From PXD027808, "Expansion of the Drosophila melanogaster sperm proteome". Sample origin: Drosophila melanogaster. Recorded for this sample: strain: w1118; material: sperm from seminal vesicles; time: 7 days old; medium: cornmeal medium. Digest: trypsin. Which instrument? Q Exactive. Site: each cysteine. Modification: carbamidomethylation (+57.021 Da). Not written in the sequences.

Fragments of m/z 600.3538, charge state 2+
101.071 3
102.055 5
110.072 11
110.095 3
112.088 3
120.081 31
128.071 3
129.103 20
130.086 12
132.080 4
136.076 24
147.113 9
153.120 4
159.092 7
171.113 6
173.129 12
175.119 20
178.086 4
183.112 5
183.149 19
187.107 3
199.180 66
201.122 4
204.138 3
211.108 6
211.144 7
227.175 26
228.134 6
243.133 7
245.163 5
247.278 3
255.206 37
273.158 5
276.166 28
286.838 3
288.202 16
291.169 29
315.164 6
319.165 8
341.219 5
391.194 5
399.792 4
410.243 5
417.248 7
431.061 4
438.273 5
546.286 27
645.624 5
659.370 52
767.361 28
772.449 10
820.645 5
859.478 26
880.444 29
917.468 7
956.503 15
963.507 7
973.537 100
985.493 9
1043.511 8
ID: LINSLLEEIR
Estimated probability: 99%
Modifications: none; Molecular formula: C53H94N14O17; Calculated mass: 1198.6921 Da; Precursor error: +0.8 ppm; Share of listed intensity explained: 50%; Backbone bonds with an ion: 8 of 9; Species: Drosophila melanogaster; Observed mass: 1198.693 Da; Residues the ladder does not order: none
Interpreted peaks: 102.055: imm. E, 112.088: imm. R-NH3, 173.129: int. SL-CO, 175.119: y1, 183.112: int. SL-H2O, 199.180: a2, 201.122: int. SL, 227.175: b2, 228.134: int. IN, 243.133: int. LE, 288.202: y2, 315.164: int. INS, 341.219: b3, 410.243: b4-H2O, 417.248: y3, 546.286: y4, 659.370: y5, 772.449: y6, 859.478: y7, 956.503: y8-NH3, 973.537: y8